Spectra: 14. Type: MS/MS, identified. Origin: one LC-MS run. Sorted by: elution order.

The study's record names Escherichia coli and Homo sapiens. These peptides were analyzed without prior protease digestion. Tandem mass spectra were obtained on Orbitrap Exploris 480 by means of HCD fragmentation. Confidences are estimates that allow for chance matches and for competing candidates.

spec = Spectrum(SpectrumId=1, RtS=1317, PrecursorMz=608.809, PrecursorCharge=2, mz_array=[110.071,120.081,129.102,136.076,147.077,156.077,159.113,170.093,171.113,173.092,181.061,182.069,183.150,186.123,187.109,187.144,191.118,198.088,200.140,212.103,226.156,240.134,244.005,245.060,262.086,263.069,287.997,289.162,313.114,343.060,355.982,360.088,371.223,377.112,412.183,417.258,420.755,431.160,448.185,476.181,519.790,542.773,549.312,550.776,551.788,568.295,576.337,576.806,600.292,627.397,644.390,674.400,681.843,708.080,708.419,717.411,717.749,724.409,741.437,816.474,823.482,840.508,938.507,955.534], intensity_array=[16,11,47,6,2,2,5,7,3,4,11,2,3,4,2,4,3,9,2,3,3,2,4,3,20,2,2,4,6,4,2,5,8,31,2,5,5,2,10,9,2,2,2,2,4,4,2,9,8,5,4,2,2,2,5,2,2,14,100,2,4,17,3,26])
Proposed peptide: NM[+15.9949]DVPNIKRN
Estimated probability: 0.99
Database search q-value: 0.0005
Observed mass: 1215.603 Da
Peak assignments: 289.162 (y2+) | 417.258 (y3+) | 644.390 (y5+) | 741.437 (y6+) | 371.223 (y6++) | 840.508 (y7+) | 420.755 (y7++) | 955.534 (y8+) | 551.788 (y9++) | 262.086 (b2+) | 377.112 (b3+) | 476.181 (b4+) | 724.409 (y6-NH3+) | 823.482 (y7-NH3+) | 938.507 (y8-NH3+) | 519.790 (y9-CH4SO++) | 198.088 (b2-CH4SO+) | 245.060 (b2-NH3+) | 313.114 (b3-CH4SO+) | 360.088 (b3-NH3+) | 412.183 (b4-CH4SO+) | 448.185 (a4+) | 576.806 (precursor-CH4SO++) | 600.292 (precursor-NH3++) | 212.103 (int PN) | 263.069 (int M[+15.9949]D)

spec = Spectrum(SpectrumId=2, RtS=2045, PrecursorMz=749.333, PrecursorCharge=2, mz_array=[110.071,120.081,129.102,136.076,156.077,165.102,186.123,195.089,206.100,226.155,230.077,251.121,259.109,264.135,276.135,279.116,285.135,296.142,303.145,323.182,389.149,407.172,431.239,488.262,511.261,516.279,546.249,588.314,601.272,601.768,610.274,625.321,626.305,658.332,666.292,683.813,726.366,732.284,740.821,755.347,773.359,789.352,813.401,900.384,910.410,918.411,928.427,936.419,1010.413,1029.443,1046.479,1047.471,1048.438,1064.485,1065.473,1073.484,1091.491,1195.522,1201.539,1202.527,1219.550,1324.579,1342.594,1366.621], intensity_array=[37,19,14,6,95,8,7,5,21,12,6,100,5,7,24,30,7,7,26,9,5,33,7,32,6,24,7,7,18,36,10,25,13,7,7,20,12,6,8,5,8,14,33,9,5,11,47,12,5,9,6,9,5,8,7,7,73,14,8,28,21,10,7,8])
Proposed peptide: MFQYDSTHGKFH
Estimated probability: 0.99
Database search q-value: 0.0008
Protein's organism: Homo sapiens
Observed mass: 1496.651 Da
Peak assignments: 156.077 (y1+) | 303.145 (y2+) | 431.239 (y3+) | 488.262 (y4+) | 625.321 (y5+) | 726.366 (y6+) | 813.401 (y7+) | 928.427 (y8+) | 1091.491 (y9+) | 546.249 (y9++) | 1219.550 (y10+) | 610.274 (y10++) | 1366.621 (y11+) | 683.813 (y11++) | 279.116 (b2+) | 407.172 (b3+) | 1010.413 (b8+) | 1195.522 (b10+) | 1342.594 (b11+) | 285.135 (y2-H2O+) | 910.410 (y8-H2O+) | 1073.484 (y9-H2O+) | 1201.539 (y10-H2O+) | 1202.527 (y10-NH3+) | 601.272 (y10-H2O++) | 601.768 (y10-NH3++) | 1324.579 (b11-H2O+) | 251.121 (a2+) | 740.821 (precursor-NH3++) | 186.123 (int GK) | 195.089 (int HG) | 276.135 (int FQ) | 323.182 (int HGK) | 110.071 (imm. H) | 120.081 (imm. F) | 136.076 (imm. Y)

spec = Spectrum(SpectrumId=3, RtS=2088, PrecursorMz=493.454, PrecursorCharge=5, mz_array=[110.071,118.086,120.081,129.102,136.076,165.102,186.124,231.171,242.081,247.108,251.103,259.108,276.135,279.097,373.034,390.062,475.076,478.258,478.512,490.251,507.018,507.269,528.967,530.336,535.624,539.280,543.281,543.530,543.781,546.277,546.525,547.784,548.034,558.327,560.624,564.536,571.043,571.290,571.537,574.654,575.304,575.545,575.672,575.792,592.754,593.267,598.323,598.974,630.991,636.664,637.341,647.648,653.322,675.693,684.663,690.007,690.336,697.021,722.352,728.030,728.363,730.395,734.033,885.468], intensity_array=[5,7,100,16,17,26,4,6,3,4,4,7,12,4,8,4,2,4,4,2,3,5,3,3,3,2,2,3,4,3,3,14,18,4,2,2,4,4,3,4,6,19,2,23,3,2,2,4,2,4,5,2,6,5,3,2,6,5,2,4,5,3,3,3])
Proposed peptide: FQYDSTHGKFHGTVKAENGKLV
Estimated probability: 0.90
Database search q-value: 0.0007
Protein's organism: Homo sapiens
Observed mass: 2462.234 Da
Peak assignments: 118.086 (y1+) | 231.171 (y2+) | 530.336 (y5+) | 558.327 (y11++) | 528.967 (y15+++) | 574.654 (y16+++) | 637.341 (y18+++) | 675.693 (y19+++) | 276.135 (b2+) | 259.108 (b2-NH3+) | 186.124 (int GK) | 251.103 (int YD-CO) | 279.097 (int YD) | 110.071 (imm. H) | 120.081 (imm. F) | 136.076 (imm. Y)

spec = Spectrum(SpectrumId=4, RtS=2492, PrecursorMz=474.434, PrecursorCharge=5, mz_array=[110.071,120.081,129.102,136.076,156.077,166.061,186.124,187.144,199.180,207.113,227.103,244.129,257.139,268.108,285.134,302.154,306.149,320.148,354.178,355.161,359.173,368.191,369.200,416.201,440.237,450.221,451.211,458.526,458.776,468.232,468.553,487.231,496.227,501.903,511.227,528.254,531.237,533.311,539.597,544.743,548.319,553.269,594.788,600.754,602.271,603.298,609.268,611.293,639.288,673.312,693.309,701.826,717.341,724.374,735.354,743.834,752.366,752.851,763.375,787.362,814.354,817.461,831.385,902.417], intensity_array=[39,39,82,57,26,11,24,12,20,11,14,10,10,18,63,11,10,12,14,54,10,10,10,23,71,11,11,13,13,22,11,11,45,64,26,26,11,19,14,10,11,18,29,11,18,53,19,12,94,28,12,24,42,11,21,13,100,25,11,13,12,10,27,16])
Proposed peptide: FHPEQLITGKEDAANNYARGH
Estimated probability: 0.99
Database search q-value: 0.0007
Observed mass: 2367.134 Da
Peak assignments: 156.077 (y1+) | 369.200 (y3+) | 440.237 (y4+) | 603.298 (y5+) | 302.154 (y5++) | 717.341 (y6+) | 359.173 (y6++) | 831.385 (y7+) | 416.201 (y7++) | 902.417 (y8+) | 487.231 (y9++) | 544.743 (y10++) | 609.268 (y11++) | 673.312 (y12++) | 701.826 (y13++) | 501.903 (y14+++) | 539.597 (y15+++) | 285.134 (b2+) | 511.227 (b4+) | 639.288 (b5+) | 320.148 (b5++) | 752.366 (b6+) | 814.354 (y7-NH3+) | 600.754 (y11-NH3++) | 693.309 (y13-NH3++) | 743.834 (y14-NH3++) | 735.354 (b6-NH3+) | 257.139 (a2+) | 611.293 (a5+) | 724.374 (a6+) | 186.124 (int GK) | 227.103 (int PE) | 355.161 (int PEQ) | 110.071 (imm. H) | 120.081 (imm. F) | 136.076 (imm. Y)

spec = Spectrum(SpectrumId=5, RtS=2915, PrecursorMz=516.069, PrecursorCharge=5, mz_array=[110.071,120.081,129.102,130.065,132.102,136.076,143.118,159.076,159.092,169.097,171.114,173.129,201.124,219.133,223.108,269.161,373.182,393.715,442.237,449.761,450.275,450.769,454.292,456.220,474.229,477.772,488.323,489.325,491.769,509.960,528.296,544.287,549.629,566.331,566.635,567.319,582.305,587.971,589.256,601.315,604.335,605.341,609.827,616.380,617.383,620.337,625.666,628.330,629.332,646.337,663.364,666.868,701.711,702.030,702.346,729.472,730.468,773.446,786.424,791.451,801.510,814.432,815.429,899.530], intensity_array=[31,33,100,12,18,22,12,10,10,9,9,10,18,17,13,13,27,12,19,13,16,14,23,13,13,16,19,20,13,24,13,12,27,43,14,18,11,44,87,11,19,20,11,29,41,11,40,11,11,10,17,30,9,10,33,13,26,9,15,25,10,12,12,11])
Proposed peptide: RSETDLLDIRSEYKRM[+15.9949]YGKSL
Estimated probability: 0.90
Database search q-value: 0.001
Protein's organism: Homo sapiens
Observed mass: 2575.309 Da
Peak assignments: 132.102 (y1+) | 219.133 (y2+) | 567.319 (y5+) | 549.629 (y13+++) | 587.971 (y14+++) | 625.666 (y15+++) | 663.364 (y16+++) | 701.711 (y17+++) | 373.182 (b3+) | 474.229 (b4+) | 589.256 (b5+) | 702.346 (b6+) | 815.429 (b7+) | 201.124 (y2-H2O+) | 456.220 (b4-H2O+) | 136.076 (imm. Y)

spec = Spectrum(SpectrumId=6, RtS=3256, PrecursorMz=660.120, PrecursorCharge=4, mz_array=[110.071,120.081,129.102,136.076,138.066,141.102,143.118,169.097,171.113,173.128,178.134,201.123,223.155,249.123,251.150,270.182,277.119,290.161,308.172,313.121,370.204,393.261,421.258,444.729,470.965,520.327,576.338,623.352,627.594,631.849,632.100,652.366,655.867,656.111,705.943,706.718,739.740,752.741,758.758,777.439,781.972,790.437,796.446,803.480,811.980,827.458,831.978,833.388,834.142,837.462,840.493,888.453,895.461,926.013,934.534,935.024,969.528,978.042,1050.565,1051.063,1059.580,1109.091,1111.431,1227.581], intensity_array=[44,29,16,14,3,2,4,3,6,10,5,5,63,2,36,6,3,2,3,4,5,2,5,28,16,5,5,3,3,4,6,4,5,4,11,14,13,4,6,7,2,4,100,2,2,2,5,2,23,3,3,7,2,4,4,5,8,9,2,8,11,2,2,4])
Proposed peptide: HIGLVYSGMGPDYRVLVHRARKL
Estimated probability: 0.90
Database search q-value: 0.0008
Protein's organism: Homo sapiens
Observed mass: 2636.451 Da
Peak assignments: 705.943 (y11++) | 470.965 (y11+++) | 811.980 (y13++) | 840.493 (y14++) | 934.534 (y16++) | 623.352 (y16+++) | 978.042 (y17++) | 652.366 (y17+++) | 1059.580 (y18++) | 706.718 (y18+++) | 1109.091 (y19++) | 739.740 (y19+++) | 777.439 (y20+++) | 796.446 (y21+++) | 834.142 (y22+++) | 251.150 (b2+) | 308.172 (b3+) | 421.258 (b4+) | 520.327 (b5+) | 1227.581 (b12+) | 803.480 (y13-NH3++) | 831.978 (y14-NH3++) | 926.013 (y16-NH3++) | 969.528 (y17-NH3++) | 1050.565 (y18-H2O++) | 1051.063 (y18-NH3++) | 290.161 (b3-H2O+) | 223.155 (a2+) | 393.261 (a4+) | 655.867 (precursor-NH3++++) | 143.118 (int IG-CO) | 171.113 (int IG) | 270.182 (int GLV) | 110.071 (imm. H) | 136.076 (imm. Y)

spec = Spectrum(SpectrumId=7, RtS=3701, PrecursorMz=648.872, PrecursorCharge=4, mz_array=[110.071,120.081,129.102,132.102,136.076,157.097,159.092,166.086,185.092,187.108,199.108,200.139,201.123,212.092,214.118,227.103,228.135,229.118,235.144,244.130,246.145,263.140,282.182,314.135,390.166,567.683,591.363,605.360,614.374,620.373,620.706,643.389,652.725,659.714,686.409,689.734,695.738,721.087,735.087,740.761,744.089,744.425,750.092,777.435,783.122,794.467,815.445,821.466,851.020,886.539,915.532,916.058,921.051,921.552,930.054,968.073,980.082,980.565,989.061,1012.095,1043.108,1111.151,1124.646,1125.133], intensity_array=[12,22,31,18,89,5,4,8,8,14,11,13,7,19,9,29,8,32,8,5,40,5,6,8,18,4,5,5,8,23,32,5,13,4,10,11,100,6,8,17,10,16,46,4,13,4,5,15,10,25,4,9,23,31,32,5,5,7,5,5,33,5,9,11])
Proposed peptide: YVGRLSARPKLKAFLASPEYVNL
Estimated probability: 0.90
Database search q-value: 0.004
Protein's organism: Homo sapiens
Observed mass: 2591.459 Da
Peak assignments: 132.102 (y1+) | 246.145 (y2+) | 263.140 (b2+) | 851.020 (b15++) | 567.683 (b15+++) | 886.539 (b16++) | 591.363 (b16+++) | 930.054 (b17++) | 620.373 (b17+++) | 652.725 (b18+++) | 1043.108 (b19++) | 695.738 (b19+++) | 750.092 (b20+++) | 783.122 (b21+++) | 228.135 (y2-H2O+) | 229.118 (y2-NH3+) | 921.051 (b17-H2O++) | 235.144 (a2+) | 129.102 (int VG-CO) | 157.097 (int VG) | 185.092 (int SP) | 199.108 (int PE-CO) | 200.139 (int KA) | 201.123 (int LS) | 214.118 (int VN) | 227.103 (int PE) | 314.135 (int SPE) | 390.166 (int PEY) | 120.081 (imm. F) | 136.076 (imm. Y) | 620.706 (b17+++ M+1) | 921.552 (b17-H2O++ M+1)

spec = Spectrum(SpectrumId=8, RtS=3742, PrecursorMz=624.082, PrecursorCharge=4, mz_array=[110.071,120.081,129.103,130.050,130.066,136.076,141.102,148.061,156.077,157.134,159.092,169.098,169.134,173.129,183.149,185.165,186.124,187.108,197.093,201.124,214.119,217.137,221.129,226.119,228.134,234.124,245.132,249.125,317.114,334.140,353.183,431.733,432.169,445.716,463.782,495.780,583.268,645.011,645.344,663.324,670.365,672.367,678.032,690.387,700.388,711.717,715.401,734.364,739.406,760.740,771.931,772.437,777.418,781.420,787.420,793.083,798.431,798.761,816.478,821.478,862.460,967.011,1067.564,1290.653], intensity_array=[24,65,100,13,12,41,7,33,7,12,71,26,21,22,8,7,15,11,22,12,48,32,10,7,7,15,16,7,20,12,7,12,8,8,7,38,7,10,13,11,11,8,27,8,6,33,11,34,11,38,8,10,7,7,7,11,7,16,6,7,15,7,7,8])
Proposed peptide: VNFTVDQIRAIMDKKANIRNM[+15.9949]
Estimated probability: 0.90
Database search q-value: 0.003
Protein's organism: Homo sapiens
Observed mass: 2492.299 Da
Peak assignments: 663.324 (y5+) | 734.364 (y6+) | 862.460 (y7+) | 431.733 (y7++) | 495.780 (y8++) | 967.011 (y16++) | 645.011 (y16+++) | 678.032 (y17+++) | 711.717 (y18+++) | 760.740 (y19+++) | 798.761 (y20+++) | 214.119 (b2+) | 670.365 (y6-CH4SO+) | 463.782 (y8-CH4SO++) | 197.093 (b2-NH3+) | 186.124 (a2+) | 120.081 (imm. F) | 645.344 (y16+++ M+1)

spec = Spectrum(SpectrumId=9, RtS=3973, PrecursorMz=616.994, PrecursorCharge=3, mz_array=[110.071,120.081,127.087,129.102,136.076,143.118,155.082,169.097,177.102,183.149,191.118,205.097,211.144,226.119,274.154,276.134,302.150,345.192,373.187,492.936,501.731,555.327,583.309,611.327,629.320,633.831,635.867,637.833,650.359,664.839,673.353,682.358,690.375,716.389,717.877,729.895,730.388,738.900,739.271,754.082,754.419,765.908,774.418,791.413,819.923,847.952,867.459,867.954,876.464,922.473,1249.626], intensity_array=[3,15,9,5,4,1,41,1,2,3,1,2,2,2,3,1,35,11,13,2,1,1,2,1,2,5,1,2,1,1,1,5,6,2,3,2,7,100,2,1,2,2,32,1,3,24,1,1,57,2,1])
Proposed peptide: PGFAPLTSRGSQQYRAL
Estimated probability: 0.99
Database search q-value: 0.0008
Observed mass: 1847.960 Da
Peak assignments: 650.359 (y5+) | 922.473 (y8+) | 583.309 (y10++) | 633.831 (y11++) | 690.375 (y12++) | 738.900 (y13++) | 774.418 (y14++) | 847.952 (y15++) | 876.464 (y16++) | 155.082 (b2+) | 302.150 (b3+) | 373.187 (b4+) | 1249.626 (y11-NH3+) | 729.895 (y13-H2O++) | 730.388 (y13-NH3++) | 765.908 (y14-NH3++) | 867.459 (y16-H2O++) | 867.954 (y16-NH3++) | 127.087 (a2+) | 274.154 (a3+) | 345.192 (a4+) | 169.097 (int AP) | 177.102 (int GF-CO) | 183.149 (int PL-CO) | 205.097 (int GF) | 211.144 (int PL) | 276.134 (int GFA) | 555.327 (int PLTSR) | 120.081 (imm. F) | 136.076 (imm. Y)

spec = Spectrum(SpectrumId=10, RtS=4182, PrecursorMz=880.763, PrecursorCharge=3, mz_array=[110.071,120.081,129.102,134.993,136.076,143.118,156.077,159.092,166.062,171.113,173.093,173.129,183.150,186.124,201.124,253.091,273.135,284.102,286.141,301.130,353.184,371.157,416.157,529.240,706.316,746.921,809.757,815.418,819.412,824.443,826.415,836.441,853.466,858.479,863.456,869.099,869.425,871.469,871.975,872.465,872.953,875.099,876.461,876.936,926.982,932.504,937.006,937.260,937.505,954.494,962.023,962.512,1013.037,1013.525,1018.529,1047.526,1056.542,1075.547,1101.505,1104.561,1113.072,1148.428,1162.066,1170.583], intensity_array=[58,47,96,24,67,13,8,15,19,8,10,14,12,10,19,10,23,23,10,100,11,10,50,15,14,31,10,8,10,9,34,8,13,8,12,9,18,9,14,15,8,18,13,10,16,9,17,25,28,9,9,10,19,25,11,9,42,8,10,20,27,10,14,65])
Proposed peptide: YHDISGDTSGDYRKILLKICGGND
Estimated probability: 0.90
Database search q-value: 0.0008
Protein's organism: Homo sapiens
Observed mass: 2639.267 Da
Peak assignments: 706.316 (y7+) | 819.412 (y8+) | 932.504 (y9+) | 746.921 (y13++) | 876.461 (y16++) | 926.982 (y17++) | 1056.542 (y20++) | 1113.072 (y21++) | 1170.583 (y22++) | 826.415 (y23+++) | 301.130 (b2+) | 416.157 (b3+) | 529.240 (b4+) | 1148.428 (b11+) | 824.443 (y15-NH3++) | 1047.526 (y20-H2O++) | 1104.561 (y21-NH3++) | 1162.066 (y22-NH3++) | 273.135 (a2+) | 875.099 (precursor-NH3+++) | 173.129 (int IS-CO) | 201.124 (int IS) | 110.071 (imm. H) | 136.076 (imm. Y)

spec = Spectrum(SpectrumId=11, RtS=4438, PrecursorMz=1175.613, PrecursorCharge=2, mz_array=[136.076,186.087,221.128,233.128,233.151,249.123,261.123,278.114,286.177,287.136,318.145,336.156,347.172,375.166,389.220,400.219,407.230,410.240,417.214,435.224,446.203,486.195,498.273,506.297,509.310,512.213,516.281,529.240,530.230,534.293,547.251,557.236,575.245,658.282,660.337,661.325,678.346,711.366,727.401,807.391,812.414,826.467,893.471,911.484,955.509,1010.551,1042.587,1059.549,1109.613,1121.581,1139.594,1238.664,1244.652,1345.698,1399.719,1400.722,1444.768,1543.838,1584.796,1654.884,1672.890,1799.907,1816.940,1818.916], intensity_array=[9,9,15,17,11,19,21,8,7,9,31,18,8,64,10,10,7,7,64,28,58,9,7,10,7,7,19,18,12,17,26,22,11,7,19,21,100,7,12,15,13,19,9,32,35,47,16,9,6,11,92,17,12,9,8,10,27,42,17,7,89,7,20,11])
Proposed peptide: TFSVVPSPKVSDTVVEPYNATL
Estimated probability: 0.99
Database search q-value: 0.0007
Observed mass: 2349.211 Da
Peak assignments: 233.151 (y2+) | 678.346 (y6+) | 807.391 (y7+) | 1816.940 (y17+) | 249.123 (b2+) | 336.156 (b3+) | 435.224 (b4+) | 534.293 (b5+) | 1042.587 (b10+) | 1244.652 (b12+) | 1345.698 (b13+) | 1444.768 (b14+) | 1543.838 (b15+) | 1672.890 (b16+) | 1059.549 (b20++) | 286.177 (y3-H2O+) | 400.219 (y4-H2O+) | 660.337 (y6-H2O+) | 661.325 (y6-NH3+) | 1799.907 (y17-NH3+) | 318.145 (b3-H2O+) | 417.214 (b4-H2O+) | 516.281 (b5-H2O+) | 1654.884 (b16-H2O+) | 221.128 (a2+) | 407.230 (a4+) | 506.297 (a5+) | 186.087 (int NA) | 233.128 (int PY-CO) | 261.123 (int PY) | 278.114 (int YN) | 287.136 (int NAT) | 375.166 (int PYN) | 410.240 (int PSPK) | 446.203 (int PYNA) | 509.310 (int PSPKV) | 547.251 (int PYNAT) | 136.076 (imm. Y)

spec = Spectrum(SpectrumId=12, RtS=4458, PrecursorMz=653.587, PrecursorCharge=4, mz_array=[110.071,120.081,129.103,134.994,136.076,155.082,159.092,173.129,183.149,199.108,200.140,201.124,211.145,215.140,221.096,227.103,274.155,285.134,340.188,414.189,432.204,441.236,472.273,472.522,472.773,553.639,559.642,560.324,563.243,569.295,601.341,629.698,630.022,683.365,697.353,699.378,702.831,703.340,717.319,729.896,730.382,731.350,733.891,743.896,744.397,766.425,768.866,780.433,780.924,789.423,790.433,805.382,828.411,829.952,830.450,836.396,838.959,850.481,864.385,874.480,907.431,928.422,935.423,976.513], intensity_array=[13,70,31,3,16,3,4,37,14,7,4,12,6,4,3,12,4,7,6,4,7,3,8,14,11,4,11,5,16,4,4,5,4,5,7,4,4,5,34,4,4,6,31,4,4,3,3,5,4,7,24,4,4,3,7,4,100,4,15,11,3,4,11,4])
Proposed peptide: HFFMPGFAPLTSRGSQQYRALTV
Estimated probability: 0.99
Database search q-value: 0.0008
Observed mass: 2610.319 Da
Peak assignments: 850.481 (y7+) | 683.365 (y12++) | 733.891 (y13++) | 790.433 (y14++) | 838.959 (y15++) | 559.642 (y15+++) | 874.480 (y16++) | 976.513 (y18++) | 285.134 (b2+) | 432.204 (b3+) | 563.243 (b4+) | 717.319 (b6+) | 864.385 (b7+) | 935.423 (b8+) | 201.124 (y2-H2O+) | 829.952 (y15-H2O++) | 830.450 (y15-NH3++) | 414.189 (b3-H2O+) | 836.396 (a7+) | 907.431 (a8+) | 155.082 (int PG) | 183.149 (int PL-CO) | 211.145 (int PL) | 215.140 (int LT) | 110.071 (imm. H) | 120.081 (imm. F) | 136.076 (imm. Y)

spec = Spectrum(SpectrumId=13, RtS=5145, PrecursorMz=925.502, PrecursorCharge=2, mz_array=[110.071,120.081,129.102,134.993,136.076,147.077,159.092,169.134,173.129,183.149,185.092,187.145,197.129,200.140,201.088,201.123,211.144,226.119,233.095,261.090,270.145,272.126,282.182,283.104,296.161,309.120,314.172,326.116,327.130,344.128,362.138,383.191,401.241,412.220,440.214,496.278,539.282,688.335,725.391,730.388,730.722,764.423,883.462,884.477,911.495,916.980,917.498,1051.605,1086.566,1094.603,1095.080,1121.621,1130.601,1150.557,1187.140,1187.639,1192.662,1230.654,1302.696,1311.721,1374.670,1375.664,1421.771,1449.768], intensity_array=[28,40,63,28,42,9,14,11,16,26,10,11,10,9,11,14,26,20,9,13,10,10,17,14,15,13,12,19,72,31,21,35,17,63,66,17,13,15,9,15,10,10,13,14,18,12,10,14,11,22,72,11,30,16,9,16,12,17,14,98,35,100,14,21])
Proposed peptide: [-17.0265]-QTNLVPYPRIHFPLAT
Estimated probability: 0.90
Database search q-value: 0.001
Observed mass: 1848.989 Da
Peak assignments: 401.241 (y4+) | 1051.605 (y9+) | 1311.721 (y11+) | 327.130 (b3+) | 440.214 (b4+) | 539.282 (b5+) | 1302.696 (b11+) | 1449.768 (b12+) | 725.391 (b12++) | 309.120 (b3-H2O+) | 185.092 (a2+) | 412.220 (a4+) | 1421.771 (a12+) | 916.980 (precursor-NH3++) | 282.182 (int PLA) | 764.423 (int PYPRIH) | 110.071 (imm. H) | 120.081 (imm. F) | 136.076 (imm. Y)

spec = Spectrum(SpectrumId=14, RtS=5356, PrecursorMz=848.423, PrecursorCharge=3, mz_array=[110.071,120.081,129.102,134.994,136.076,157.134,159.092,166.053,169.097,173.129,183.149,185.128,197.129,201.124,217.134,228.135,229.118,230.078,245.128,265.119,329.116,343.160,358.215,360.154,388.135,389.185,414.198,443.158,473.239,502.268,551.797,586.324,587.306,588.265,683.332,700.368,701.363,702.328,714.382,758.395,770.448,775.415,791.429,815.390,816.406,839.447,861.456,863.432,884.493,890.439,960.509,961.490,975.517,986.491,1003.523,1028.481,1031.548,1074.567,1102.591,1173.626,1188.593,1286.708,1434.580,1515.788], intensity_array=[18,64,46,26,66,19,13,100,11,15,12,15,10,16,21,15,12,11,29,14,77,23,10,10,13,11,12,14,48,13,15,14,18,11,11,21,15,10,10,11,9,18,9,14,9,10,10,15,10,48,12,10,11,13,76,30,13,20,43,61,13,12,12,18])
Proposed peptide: AAFNSGKVDIVAINDPFIDLNYM[+15.9949]
Estimated probability: 0.90
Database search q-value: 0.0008
Protein's organism: Homo sapiens
Observed mass: 2542.247 Da
Peak assignments: 166.053 (y1+) | 329.116 (y2+) | 443.158 (y3+) | 1028.481 (y8+) | 775.415 (b8+) | 890.439 (b9+) | 1003.523 (b10+) | 502.268 (b10++) | 1102.591 (b11+) | 551.797 (b11++) | 1173.626 (b12+) | 587.306 (b12++) | 1286.708 (b13+) | 1515.788 (b15+) | 758.395 (b15++) | 265.119 (y2-CH4SO+) | 986.491 (b10-NH3+) | 157.134 (int AI-CO) | 185.128 (int AI) | 201.124 (int DI-CO) | 217.134 (int PF-CO) | 228.135 (int IN) | 229.118 (int DI) | 230.078 (int ND) | 245.128 (int PF) | 343.160 (int IND) | 358.215 (int PFI) | 360.154 (int DPF) | 414.198 (int AIND) | 473.239 (int DPFI) | 586.324 (int PFIDL) | 700.368 (int PFIDLN) | 120.081 (imm. F) | 136.076 (imm. Y)